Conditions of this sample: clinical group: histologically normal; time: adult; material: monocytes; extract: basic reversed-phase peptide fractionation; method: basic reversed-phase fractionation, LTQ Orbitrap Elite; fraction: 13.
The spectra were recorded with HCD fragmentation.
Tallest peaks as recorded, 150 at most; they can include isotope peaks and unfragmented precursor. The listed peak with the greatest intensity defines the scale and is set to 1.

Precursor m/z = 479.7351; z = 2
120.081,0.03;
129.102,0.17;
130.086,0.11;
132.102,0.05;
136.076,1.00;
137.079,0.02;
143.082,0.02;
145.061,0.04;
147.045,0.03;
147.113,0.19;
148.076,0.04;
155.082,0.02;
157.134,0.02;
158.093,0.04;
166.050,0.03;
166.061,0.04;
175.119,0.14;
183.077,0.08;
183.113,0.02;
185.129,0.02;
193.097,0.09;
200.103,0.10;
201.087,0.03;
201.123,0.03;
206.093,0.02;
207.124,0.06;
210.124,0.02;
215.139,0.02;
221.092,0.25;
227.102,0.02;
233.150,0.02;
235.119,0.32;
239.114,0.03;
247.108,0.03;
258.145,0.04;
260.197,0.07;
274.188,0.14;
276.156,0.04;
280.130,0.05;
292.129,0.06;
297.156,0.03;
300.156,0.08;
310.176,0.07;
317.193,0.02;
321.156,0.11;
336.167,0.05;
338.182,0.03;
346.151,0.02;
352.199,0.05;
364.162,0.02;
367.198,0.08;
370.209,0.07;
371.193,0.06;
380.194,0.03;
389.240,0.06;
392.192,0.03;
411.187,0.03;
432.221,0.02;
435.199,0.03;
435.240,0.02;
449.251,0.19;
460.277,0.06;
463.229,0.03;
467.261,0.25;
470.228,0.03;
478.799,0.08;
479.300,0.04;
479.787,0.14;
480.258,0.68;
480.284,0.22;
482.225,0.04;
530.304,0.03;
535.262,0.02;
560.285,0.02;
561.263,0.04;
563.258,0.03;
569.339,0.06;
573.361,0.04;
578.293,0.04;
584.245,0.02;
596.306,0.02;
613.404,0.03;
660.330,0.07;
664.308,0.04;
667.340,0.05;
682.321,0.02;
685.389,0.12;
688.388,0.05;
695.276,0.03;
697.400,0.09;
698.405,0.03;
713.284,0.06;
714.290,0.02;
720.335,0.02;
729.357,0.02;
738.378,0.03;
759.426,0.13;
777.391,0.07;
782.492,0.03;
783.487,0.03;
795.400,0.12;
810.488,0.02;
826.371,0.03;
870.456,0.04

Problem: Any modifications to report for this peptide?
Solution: No, nothing to report.

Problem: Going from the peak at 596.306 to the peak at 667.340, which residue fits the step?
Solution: Measured gap 71.034 versus residue mass 71.037: a match to alanine (A).

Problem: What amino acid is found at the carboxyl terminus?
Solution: L/I = leucine or isoleucine.

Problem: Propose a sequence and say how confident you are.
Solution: YGAAEPHTI - very strong, 99%

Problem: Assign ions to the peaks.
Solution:
- 132.102: y1+
- 136.076: imm Y
- 137.079: imm Y iso1
- 193.097: a2+
- 200.103: int. GAA
- 215.139: y2-H2O+
- 221.092: b2+
- 233.150: y2+
- 292.129: b3+
- 336.167: int. PHT
- 346.151: int. EPH-H2O
- 352.199: y3-H2O+
- 364.162: int. EPH
- 370.209: y3+
- 435.199: int. AEPH
- 449.251: y4-H2O+
- 467.261: y4+
- 578.293: y5-H2O+
- 596.306: y5+
- 667.340: y6+
- 738.378: y7+
- 777.391: y8-H2O+
- 795.400: y8+

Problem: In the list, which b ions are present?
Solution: b2 and b3.

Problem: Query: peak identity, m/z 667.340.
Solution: m/z 667.340, ion y6+, the last 6 residues (AEPHTI), charge 1+.